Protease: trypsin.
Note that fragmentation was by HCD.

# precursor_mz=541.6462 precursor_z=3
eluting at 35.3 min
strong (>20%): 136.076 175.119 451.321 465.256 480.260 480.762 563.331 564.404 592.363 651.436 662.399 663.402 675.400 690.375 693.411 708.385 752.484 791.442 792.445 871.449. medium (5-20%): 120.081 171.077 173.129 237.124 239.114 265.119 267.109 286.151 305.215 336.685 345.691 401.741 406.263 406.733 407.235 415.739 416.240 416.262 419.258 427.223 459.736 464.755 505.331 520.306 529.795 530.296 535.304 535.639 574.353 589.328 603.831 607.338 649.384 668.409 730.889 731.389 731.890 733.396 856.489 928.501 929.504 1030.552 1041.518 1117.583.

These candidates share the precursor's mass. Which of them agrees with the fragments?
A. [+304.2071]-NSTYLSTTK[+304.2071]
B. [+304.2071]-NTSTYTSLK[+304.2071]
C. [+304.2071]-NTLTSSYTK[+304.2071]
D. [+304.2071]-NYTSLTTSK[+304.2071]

Choice B ([+304.2071]-NTSTYTSLK[+304.2071]). The number of matched b and y ions is 3 for A, 9 for B, 4 for C and 2 for D.

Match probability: 99%
Matched peaks:
136.076 → Imm-Y
305.215 → intact tag
419.258 → b1
451.321 → y1
520.306 → b2
535.639 → prec-H2O+++
564.404 → y2
589.328 → b3-H2O
607.338 → b3
651.436 → y3
690.375 → b4-H2O
708.385 → b4
752.484 → y4
871.449 → b5
1041.518 → b7-H2O